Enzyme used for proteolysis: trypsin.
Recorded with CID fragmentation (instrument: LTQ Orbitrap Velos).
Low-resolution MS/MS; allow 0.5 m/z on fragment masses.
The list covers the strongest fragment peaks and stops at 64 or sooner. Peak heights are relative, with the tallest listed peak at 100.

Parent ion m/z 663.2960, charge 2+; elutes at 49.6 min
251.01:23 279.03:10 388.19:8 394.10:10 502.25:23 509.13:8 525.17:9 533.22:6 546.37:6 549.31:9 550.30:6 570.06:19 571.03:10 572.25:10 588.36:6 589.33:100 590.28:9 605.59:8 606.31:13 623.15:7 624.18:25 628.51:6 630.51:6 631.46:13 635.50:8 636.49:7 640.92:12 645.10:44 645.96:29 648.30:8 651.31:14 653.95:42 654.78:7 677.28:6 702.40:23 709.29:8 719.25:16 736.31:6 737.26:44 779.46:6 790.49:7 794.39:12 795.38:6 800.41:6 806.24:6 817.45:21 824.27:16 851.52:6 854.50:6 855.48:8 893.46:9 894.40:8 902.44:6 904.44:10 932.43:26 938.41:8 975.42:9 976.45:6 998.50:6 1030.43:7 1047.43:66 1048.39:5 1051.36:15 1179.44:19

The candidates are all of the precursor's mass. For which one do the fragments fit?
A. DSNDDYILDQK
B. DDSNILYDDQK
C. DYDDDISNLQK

C: DYDDDISNLQK. b and y ions with a match: 5 for A, 4 for B and 17 for C.

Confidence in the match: 99%
Matched peaks: 251.01 (a2), 279.03 (b2), 388.19 (y3), 394.10 (b3), 502.25 (y4), 509.13 (b4), 589.33 (y5), 590.28 (y5 isotope), 624.18 (b5), 653.95 (parent-H2O++), 702.40 (y6), 709.29 (a6), 719.25 (b6-H2O), 737.26 (b6), 800.41 (y7-NH3), 806.24 (b7-H2O), 817.45 (y7), 824.27 (b7), 932.43 (y8), 938.41 (b8), 1030.43 (y9-NH3), 1047.43 (y9), 1048.39 (y9 isotope), 1051.36 (b9), 1179.44 (b10)